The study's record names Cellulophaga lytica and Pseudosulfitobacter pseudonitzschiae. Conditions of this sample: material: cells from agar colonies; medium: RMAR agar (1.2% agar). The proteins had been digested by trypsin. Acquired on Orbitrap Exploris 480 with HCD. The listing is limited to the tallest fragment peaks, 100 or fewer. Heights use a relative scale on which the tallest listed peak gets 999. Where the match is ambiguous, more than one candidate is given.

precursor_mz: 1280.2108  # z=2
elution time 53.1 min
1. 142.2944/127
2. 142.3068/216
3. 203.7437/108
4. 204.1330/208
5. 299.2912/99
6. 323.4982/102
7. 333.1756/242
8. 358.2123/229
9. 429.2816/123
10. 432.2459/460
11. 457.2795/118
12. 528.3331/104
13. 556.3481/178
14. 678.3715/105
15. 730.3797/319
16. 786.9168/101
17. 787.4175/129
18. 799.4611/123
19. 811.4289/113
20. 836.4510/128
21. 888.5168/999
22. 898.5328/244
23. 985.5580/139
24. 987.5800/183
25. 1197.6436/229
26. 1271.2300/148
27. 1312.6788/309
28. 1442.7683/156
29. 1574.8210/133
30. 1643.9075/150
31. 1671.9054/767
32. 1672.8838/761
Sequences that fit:
#1 SLVRETIVSPDDFLVPLFVVEGK - 99%
Mods: none | Elemental formula: C119H191N27O35 | Share of listed intensity explained: 71% | Bonds covered: 12 of 22 | From protein: Delta-aminolevulinic acid dehydratase (Celly_1559, F0R9Q1) | Neutral mass: 2558.407 Da
Fragment assignments:
y2	204.1330
y3	333.1756
y4	432.2459
y6	678.3715
y8	888.5168
y9	987.5800
y14	1574.8210
b7	799.4611
b8	898.5328
b9	985.5580
b11	1197.6436
b12	1312.6788
b13^2	730.3797
b14^2	786.9168
b15	1671.9054
b15^2	836.4510
PLF internal	358.2123
FLVP internal	457.2795
PLFVV internal	556.3481
b14^2 M+1	787.4175